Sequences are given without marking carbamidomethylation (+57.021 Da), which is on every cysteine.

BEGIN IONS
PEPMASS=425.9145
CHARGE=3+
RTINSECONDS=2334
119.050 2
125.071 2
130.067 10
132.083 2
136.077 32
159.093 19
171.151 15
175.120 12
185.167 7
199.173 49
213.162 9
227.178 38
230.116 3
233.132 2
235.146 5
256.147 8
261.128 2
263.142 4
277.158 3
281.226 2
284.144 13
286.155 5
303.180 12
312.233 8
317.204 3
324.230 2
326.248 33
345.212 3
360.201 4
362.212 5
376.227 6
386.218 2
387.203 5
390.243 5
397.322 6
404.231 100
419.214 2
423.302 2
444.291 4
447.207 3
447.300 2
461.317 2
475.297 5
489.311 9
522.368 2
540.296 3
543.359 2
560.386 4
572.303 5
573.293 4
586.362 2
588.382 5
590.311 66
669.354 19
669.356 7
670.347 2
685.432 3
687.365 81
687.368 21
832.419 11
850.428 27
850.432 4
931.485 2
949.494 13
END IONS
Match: LLVVYPWTQR with an M+1 precursor
Certainty: 90%
Next best: none in contention
Modified residues: none
Explained intensity: 77%
Cleavages seen: 8 of 9
Precursor neutral mass: 1274.722 Da (M+1 peak)
Fragment annotation: 175.120 -> y1+ | 303.180 -> y2+ | 404.231 -> y3+ | 590.311 -> y4+ | 687.365 -> y5+ | 850.428 -> y6+ | 949.494 -> y7+ | 227.178 -> b2+ | 326.248 -> b3+ | 588.382 -> b5+ | 685.432 -> b6+ | 286.155 -> y2-NH3+ | 386.218 -> y3-H2O+ | 387.203 -> y3-NH3+ | 572.303 -> y4-H2O+ | 573.293 -> y4-NH3+ | 669.354 -> y5-H2O+ | 670.347 -> y5-NH3+ | 832.419 -> y6-H2O+ | 931.485 -> y7-H2O+ | 560.386 -> a5+ | 185.167 -> internal LV-CO | 213.162 -> internal LV | 230.116 -> internal TQ | 233.132 -> internal YP-CO | 235.146 -> internal VY-CO | 256.147 -> internal PW-CO | 261.128 -> internal YP | 263.142 -> internal VY | 284.144 -> internal PW | 312.233 -> internal LVV | 362.212 -> internal VVY | 447.207 -> internal YPW | 475.297 -> internal LVVY | 136.077 -> Y immonium | 159.093 -> W immonium

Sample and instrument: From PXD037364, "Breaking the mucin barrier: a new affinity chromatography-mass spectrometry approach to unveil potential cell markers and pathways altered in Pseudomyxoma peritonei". Species in the dataset: Homo sapiens and Trypanosoma cruzi cruzi. The proteins underwent trypsin digestion. The instrument in this experiment was TripleTOF 6600.